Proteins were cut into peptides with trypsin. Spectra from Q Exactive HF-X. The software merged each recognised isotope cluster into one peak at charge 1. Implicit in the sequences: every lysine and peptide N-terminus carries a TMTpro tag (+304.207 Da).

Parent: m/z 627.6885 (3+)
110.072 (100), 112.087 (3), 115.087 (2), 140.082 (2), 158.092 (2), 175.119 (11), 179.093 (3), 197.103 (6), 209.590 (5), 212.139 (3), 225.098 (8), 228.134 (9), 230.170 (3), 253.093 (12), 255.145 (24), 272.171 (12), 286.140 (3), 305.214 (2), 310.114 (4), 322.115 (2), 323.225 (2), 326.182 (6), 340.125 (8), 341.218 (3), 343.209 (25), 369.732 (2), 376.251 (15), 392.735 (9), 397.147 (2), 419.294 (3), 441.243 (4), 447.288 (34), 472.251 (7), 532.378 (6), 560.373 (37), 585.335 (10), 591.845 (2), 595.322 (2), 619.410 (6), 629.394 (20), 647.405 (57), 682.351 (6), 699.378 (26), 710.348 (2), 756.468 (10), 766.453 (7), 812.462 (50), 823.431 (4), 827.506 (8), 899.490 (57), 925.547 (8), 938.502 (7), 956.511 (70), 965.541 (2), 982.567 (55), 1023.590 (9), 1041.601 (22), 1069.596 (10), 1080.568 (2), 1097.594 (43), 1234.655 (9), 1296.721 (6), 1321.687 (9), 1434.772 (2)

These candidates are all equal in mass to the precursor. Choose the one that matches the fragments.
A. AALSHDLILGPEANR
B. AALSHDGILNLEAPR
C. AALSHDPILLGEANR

B fits best. Matched b and y ions per candidate: 12 for A, 23 for B and 12 for C.

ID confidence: confident
Peak labels:
- y1, 175.119
- y2, 272.171
- y3, 343.209
- y4, 472.251
- y5, 585.335
- y6, 699.378
- y7, 812.462
- y8, 925.547
- y9, 982.567
- y10, 1097.594
- y11, 1234.655
- y12, 1321.687
- y13, 1434.772
- b1, 376.251
- b2, 447.288
- b3, 560.373
- b4, 647.405
- b5++, 392.735
- b6, 899.490
- b7, 956.511
- b8, 1069.596
- b9++, 591.845
- b10, 1296.721
- y1-NH3, 158.092
- y2-NH3, 255.145
- y3-NH3, 326.182
- y6-NH3, 682.351
- y9-NH3, 965.541
- y10-NH3, 1080.568
- b4-H2O, 629.394
- b5-H2O, 766.453
- b6-H2O++, 441.243
- b7-H2O, 938.502
- a2, 419.294
- a3, 532.378
- a4, 619.410
- a8, 1041.601
- internal SH-CO, 197.103
- internal SH, 225.098
- internal LN, 228.134
- internal HD, 253.093
- internal DGI, 286.140
- internal HDG, 310.114
- internal SHD-H2O, 322.115
- internal SHD, 340.125
- internal ILN, 341.218
- internal SHDG, 397.147
- H immonium, 110.072
- R-NH3 immonium, 112.087
- intact tag, 305.214